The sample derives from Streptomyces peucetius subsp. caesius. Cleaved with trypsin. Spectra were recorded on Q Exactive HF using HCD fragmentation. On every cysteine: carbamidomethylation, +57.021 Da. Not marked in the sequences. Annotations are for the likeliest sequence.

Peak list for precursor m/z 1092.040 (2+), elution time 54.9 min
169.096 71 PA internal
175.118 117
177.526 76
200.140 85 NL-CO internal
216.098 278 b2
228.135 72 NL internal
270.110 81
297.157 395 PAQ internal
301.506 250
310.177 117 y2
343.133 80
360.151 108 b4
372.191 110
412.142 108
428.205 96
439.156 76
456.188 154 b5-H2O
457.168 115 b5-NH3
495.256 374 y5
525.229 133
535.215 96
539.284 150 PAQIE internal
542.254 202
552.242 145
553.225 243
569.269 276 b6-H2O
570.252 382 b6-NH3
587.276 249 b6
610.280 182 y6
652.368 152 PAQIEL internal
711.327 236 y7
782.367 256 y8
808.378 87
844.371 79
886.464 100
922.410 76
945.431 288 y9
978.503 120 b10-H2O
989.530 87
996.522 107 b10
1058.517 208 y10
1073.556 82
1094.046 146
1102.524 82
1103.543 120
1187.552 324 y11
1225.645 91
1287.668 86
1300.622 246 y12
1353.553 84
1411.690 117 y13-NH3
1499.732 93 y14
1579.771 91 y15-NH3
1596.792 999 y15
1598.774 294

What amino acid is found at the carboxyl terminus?
Lysine (K)

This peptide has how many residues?
21 residues in total.

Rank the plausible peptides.
#1 NTGSNLPAQIELYATDGGAYK | 99%

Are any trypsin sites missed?
Zero missed sites.

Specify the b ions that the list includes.
b2, b4, b6 and b10.